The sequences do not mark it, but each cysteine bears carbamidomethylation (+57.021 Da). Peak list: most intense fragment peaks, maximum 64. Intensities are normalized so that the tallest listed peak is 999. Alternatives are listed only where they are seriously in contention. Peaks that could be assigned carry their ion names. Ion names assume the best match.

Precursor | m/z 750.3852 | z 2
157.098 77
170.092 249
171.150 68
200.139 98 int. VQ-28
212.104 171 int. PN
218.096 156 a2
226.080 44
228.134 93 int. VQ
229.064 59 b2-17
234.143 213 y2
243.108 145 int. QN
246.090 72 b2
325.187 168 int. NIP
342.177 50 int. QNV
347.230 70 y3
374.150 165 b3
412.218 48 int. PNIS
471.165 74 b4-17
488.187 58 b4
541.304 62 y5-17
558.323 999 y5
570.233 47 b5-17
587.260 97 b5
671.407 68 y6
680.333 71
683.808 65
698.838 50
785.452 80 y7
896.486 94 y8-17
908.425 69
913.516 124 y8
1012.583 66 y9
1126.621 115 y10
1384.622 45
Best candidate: NMQNVQNIPNISK, 99%
Mods: none | Calculated mass: 1498.7562 Da | Precursor mass error: -0.2 ppm | Explained intensity: 82% | Cleavages seen: 9 of 12 | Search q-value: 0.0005 | Stretches of unproven order: N1-M2, P9-N10, S12-K13

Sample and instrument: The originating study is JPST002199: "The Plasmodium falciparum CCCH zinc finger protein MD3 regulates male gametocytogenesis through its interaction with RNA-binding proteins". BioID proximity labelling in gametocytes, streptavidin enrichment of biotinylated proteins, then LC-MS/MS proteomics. Recorded for this sample: organism: Plasmodium falciparum. Proteins were cut into peptides with trypsin. Fragmentation mode: HCD.